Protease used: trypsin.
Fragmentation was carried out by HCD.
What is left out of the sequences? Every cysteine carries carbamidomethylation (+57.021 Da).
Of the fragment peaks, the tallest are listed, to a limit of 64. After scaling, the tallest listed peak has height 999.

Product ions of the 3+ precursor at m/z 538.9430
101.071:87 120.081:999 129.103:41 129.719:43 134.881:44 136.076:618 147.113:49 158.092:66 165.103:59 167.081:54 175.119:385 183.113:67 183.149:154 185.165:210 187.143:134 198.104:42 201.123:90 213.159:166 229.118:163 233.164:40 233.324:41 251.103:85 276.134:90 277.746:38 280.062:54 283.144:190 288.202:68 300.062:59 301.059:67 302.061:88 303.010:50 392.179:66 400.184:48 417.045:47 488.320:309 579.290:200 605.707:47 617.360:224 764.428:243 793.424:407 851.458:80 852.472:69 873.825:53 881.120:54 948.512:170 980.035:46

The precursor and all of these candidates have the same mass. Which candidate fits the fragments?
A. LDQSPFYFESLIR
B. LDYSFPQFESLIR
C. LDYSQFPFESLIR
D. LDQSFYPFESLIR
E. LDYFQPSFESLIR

E
Compare the matched b and y ions: 6 for A, 7 for B, 7 for C, 6 for D and 9 for E.

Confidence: 99%
Identified fragments: 120.081 -> immonium F | 136.076 -> immonium Y | 175.119 -> y1 | 488.320 -> y4 | 764.428 -> y6 | 617.360 -> y5 | 948.512 -> y8 | 229.118 -> b2 | 276.134 -> int. FQ | 201.123 -> a2 | 101.071 -> immonium Q | 851.458 -> y7 | 288.202 -> y2 | 158.092 -> y1-NH3 | 392.179 -> b3